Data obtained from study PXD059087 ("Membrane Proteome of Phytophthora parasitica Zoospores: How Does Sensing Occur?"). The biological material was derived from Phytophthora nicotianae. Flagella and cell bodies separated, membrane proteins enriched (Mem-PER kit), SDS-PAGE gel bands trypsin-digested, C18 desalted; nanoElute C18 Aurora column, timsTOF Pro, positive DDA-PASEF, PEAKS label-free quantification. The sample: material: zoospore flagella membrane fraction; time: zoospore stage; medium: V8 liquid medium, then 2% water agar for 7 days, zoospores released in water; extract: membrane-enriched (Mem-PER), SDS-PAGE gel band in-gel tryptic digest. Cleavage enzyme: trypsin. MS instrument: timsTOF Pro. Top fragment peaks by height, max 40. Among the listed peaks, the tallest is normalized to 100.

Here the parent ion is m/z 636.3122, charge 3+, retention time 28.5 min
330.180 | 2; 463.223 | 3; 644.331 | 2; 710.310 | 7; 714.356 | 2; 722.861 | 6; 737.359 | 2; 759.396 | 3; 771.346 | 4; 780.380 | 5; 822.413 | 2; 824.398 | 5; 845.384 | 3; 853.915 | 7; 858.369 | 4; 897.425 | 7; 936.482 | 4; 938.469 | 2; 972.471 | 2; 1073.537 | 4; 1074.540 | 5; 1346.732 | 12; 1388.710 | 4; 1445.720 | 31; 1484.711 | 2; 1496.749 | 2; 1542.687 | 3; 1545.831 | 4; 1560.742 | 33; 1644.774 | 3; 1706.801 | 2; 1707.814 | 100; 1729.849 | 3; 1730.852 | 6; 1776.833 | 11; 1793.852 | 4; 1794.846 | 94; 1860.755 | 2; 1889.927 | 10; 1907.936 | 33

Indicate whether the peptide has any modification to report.
Yes, the peptide carries oxidation on M15.

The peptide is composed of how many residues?
The peptide is 17 residues long.

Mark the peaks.
330.180: b3-H2O
463.223: b4
710.310: y6
714.356: b13++
722.861: y13++
759.396: y7-CH4SO
780.380: y14++
845.384: b15++
853.915: y15++
897.425: y16++
936.482: y8
1073.537: y9
1074.540: y9 isotope
1542.687: y14-NH3
1706.801: y15
1729.849: y16-CH4SO
1776.833: y16-NH3
1793.852: y16

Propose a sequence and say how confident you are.
ISFDGTNVHILTEDM[+15.9949]AK
Match probability: 0.99